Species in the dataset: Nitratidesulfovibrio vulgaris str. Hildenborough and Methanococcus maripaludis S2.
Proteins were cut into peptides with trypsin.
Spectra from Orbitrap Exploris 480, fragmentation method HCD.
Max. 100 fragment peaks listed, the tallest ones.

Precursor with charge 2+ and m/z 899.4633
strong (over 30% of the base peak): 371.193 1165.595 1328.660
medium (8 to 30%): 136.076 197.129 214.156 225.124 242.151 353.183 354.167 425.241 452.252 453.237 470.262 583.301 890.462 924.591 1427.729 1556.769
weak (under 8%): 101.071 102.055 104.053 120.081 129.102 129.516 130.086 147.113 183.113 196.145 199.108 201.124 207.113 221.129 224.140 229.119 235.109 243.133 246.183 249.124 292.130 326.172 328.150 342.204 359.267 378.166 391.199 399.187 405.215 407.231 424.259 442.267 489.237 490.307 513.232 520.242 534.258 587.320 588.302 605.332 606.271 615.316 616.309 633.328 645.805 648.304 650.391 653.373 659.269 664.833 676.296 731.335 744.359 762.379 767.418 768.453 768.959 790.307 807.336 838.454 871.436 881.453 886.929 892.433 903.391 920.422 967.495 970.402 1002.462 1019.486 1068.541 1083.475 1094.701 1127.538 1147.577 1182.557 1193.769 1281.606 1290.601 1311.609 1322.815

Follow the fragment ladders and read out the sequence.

The neutral mass is 1796.912 Da for the 2+ precursor at m/z 899.4633.

The y ions, taken from the C-terminus, build up from water plus a proton (19.018):
y1 147.113: +128.095 = K
y2 246.183: +99.070 = V
y3 359.267: +113.084 = L/I
y4 490.307: +131.040 = M
y5 653.373: +163.066 = Y
y6 767.418: +114.045 = N
y7 838.454: +71.036 = A
y8 967.495: +129.041 = E
y9 1068.541: +101.046 = T
y10 1165.595: +97.054 = P
y11 1328.660: +163.065 = Y
y12 1427.729: +99.069 = V
y13 1556.769: +129.040 = E
Mass difference, last y ion to MH+: 241.15 = a gap, perhaps L/I + Q

With a proton (1.007) as the starting point, the b ladder from the N-terminus reads:
b2 242.151: +241.144 = a gap, perhaps L/I + Q
b3 371.193: +129.042 = E
b4 470.262: +99.069 = V
b5 633.328: +163.066 = Y

These singly charged ions give only part of the sequence: <gap 241.144>EVYPTEANYMLVK. Leu and Ile weigh the same, so both are written L.

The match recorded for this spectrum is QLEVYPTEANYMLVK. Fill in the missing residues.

241.144: QL, 241.143 by calculation
Calculated mass 1796.902 Da; observed 1796.912 Da.

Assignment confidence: 99%
Fragment matches: 101.071 a1, 102.055 E immonium, 104.053 M immonium, 129.102 y1-H2O, 130.086 y1-NH3, 136.076 Y immonium, 147.113 y1, 199.108 internal PT, 201.124 internal EV-CO, 214.156 a2, 224.140 b2-H2O, 225.124 b2-NH3, 229.119 internal EV, 242.151 b2, 243.133 internal LE, 246.183 y2, 328.150 internal PTE, 342.204 internal LEV, 353.183 b3-H2O, 354.167 b3-NH3, 359.267 y3, 371.193 b3, 399.187 internal PTEA, 442.267 a4, 452.252 b4-H2O, 453.237 b4-NH3, 470.262 b4, 489.237 internal EVYP, 490.307 y4, 513.232 internal PTEAN, 583.301 y10++, 605.332 a5, 615.316 b5-H2O, 633.328 b5, 653.373 y5, 664.833 y11++, 676.296 internal PTEANY, 767.418 y6, 838.454 y7, 890.462 p-H2O++, 967.495 y8, 1068.541 y9, 1127.538 b10-H2O, 1147.577 y10-H2O, 1165.595 y10, 1290.601 b11-H2O, 1328.660 y11, 1427.729 y12, 1556.769 y13
Likely also present: TFEVEVGIPPASALIKK (2+, m/z 900.02): 249.124 b2, 378.166 b3, 924.591 y9, 1094.701 y11, 1193.769 y12, 1322.815 y13